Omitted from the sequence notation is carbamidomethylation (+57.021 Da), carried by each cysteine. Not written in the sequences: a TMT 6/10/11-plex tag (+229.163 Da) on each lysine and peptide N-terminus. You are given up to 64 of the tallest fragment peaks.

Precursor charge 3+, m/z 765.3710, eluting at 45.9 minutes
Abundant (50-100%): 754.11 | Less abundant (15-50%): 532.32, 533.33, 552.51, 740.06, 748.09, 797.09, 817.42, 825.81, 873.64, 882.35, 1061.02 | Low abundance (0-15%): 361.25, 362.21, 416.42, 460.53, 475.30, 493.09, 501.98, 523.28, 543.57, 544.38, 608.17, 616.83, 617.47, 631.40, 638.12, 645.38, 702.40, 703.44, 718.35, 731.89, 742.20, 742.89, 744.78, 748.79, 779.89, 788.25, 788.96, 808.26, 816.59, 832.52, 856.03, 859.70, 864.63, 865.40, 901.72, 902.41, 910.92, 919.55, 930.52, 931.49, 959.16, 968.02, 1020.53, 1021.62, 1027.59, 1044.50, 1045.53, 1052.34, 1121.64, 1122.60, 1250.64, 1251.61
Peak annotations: 361.25 y(2) | 475.30 y(3) | 532.32 y(4) | 645.38 y(5) | 702.40 y(6) | 930.52 y(8) | 1044.50 y(9) | 731.89 y(13)^2 | 788.96 y(14)^2 | 416.42 b(2) | 631.40 b(4) | 718.35 b(5) | 832.52 b(6) | 919.55 b(7) | 1020.53 b(8) | 1121.64 b(9) | 1250.64 b(10) | 740.06 b(12)^2 | 797.09 b(13)^2 | 825.81 b(14)^2 | 882.35 b(15)^2 | 552.51 b(9)-18^2 | 616.83 b(10)-18^2 | 816.59 y(7) or b(14)-18^2 | 362.21 y(2)+i | 533.33 y(4)+i | 931.49 y(8)+i | 1122.60 b(9)+i
Rank 1: SVQSSNSTTENNNGLGNWR (0.99)
PTMs: only the fixed ones
Share of listed intensity explained: 42%
Bonds covered: 15 of 18
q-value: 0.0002

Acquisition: In terms of species, the sample is from Homo sapiens. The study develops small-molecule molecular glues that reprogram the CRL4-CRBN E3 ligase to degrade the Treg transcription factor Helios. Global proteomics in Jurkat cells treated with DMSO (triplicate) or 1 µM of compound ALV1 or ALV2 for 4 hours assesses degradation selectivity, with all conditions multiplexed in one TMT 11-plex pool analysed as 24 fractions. Sample conditions: run type: fraction series; strain: Jurkat; material: cells; health: T-cell acute lymphoblastic leukemia cell line; time: 4 hours; tmt channels: vehicle (DMSO) x3, ALV1 1 µM, ALV2 1 µM; fraction: 23. The sample was digested using trypsin. Note that the data were acquired on Orbitrap Fusion Lumos with CID fragmentation. Fragment masses are of low resolution, good to about 0.5 m/z.